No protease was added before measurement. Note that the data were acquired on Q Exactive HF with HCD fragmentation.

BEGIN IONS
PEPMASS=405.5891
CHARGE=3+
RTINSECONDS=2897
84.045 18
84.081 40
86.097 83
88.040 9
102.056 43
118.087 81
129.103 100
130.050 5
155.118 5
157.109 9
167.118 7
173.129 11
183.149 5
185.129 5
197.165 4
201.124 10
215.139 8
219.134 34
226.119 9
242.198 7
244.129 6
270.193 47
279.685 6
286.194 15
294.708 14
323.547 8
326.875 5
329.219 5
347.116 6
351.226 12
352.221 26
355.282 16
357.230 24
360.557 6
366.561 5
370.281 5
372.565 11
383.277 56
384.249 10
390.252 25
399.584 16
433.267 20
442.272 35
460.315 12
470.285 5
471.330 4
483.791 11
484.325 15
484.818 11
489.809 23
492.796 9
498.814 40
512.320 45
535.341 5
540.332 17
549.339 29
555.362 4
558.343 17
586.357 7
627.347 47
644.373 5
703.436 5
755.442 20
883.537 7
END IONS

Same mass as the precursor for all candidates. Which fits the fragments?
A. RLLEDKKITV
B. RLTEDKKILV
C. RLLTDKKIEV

A

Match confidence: high
Matched peaks: 84.045: imm(E-H2O); 84.081: imm(K-NH3); 86.097: imm(L/I); 88.040: imm(D); 102.056: imm(E); 118.087: y1; 201.124: y2-H2O; 215.139: int IT; 219.134: y2; 242.198: a2; 244.129: int DK; 270.193: b2; 286.194: y5-NH3^2+; 294.708: y5^2+; 352.221: y6^2+; 355.282: a3; 370.281: int KKI; 383.277: b3; 399.584: p-H2O^3+; 433.267: b7-H2O^2+; 442.272: b7^2+; 460.315: y4; 471.330: int KKIT; 484.325: a4; 489.809: b8-H2O^2+; 498.814: b8^2+; 512.320: b4; 540.332: b9-H2O^2+; 549.339: b9^2+; 627.347: b5; 703.436: y6; 755.442: b6; 883.537: b7